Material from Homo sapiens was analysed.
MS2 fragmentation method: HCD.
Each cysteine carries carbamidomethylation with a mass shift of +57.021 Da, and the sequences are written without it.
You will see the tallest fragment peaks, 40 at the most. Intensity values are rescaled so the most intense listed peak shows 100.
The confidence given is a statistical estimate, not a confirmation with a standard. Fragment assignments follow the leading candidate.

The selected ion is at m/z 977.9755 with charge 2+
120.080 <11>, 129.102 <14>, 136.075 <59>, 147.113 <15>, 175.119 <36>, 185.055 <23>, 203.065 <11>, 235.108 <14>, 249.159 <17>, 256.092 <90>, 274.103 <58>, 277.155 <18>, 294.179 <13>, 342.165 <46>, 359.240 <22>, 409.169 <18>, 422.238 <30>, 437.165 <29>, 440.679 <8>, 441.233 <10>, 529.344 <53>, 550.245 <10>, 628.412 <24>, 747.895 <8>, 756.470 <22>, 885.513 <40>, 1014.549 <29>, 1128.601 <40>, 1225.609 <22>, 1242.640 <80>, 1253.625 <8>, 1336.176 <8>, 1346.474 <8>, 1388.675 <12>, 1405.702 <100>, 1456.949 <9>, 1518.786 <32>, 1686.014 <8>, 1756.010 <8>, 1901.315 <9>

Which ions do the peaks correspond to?
imm(Y)	136.075
y1	175.119
b2-18	185.055
b2	203.065
int AY	235.108
int YL-28	249.159
b3-18	256.092
b3	274.103
int YL	277.155
y3	359.240
a4	409.169
b4	437.165
y5	529.344
b5	550.245
y6	628.412
y7	756.470
y8	885.513
y9	1014.549
y10	1128.601
y11-17	1225.609
y11	1242.640
y12-17	1388.675
y12	1405.702
y13	1518.786

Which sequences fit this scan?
{"DSAYLYNNEEQVGLAIR": "99%"}